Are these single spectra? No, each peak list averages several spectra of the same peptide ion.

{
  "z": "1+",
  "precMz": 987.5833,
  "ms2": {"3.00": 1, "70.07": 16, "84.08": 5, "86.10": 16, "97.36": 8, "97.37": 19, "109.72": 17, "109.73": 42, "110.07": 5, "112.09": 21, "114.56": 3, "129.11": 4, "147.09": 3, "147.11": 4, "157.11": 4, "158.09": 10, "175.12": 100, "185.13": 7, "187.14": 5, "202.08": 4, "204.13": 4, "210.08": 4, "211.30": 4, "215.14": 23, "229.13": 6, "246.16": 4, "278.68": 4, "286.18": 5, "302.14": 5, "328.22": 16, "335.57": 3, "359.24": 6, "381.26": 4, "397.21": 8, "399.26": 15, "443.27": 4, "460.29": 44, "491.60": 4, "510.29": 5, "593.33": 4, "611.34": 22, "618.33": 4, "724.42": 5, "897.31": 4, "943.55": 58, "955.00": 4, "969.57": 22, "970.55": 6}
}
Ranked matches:
  TLLAETLAR	99%
Explained intensity: 58%; Cleavages seen: 7 of 8; Protein match: ATP-dependent Clp protease ATP-binding subunit ClpX (clpX, P0A6H1); Location: 126-134; Residues whose order the peaks leave open: T1-L2
Peak annotations:
Imm-L/I: 86.10
Imm-R-NH3: 112.09
Imm-R: 129.11
y1-H2O: 157.11
y1: 175.12
internal LA: 185.13
a2: 187.14
b2: 215.14
y2: 246.16
internal TLA: 286.18
internal AET: 302.14
b3: 328.22
y3: 359.24
b4-H2O: 381.26
b4: 399.26
y4-NH3: 443.27
y4: 460.29
b5-H2O: 510.29
b6-H2O: 611.34
b7-H2O: 724.42
prec-H2O: 969.57
prec-NH3: 970.55

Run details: Species: Escherichia coli. These are HCD spectra.